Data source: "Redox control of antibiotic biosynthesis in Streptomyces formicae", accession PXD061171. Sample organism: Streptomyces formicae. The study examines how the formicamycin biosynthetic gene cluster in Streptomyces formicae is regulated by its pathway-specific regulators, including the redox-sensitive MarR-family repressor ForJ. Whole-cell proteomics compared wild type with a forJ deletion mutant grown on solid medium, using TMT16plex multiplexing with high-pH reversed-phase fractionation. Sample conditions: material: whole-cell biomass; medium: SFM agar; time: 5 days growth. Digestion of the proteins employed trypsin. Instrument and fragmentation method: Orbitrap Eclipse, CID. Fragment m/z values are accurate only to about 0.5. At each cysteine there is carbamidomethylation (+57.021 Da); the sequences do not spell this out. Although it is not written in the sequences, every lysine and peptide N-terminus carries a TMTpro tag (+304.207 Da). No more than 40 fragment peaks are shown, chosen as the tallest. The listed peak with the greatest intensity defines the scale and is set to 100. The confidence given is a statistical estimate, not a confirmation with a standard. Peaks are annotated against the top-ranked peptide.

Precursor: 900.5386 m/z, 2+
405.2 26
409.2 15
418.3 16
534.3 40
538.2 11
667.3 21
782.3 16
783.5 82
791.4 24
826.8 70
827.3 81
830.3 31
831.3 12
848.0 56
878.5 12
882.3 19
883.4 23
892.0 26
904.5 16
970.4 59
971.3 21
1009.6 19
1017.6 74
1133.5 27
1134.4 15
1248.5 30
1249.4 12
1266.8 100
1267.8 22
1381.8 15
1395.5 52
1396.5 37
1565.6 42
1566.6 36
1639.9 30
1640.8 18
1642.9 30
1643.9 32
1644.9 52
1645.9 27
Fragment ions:
783.5,y6
1009.6,y8 +LL
1266.8,y11 +GTV
1381.8,y12 +D
534.3,b2 +ND
791.4,b5 +GTV
904.5,b6 +L
1017.6,b7 +L
1267.8,y11 isotope
ID: NDGTVLLPWLVIR
Probability: 90%
Close rivals: none
Modified residues: only the fixed ones | Intensity explained: 29% | Bonds covered: 5 of 12 | Source protein: SPOR domain-containing protein (KY5_5189, A0A291QFB3)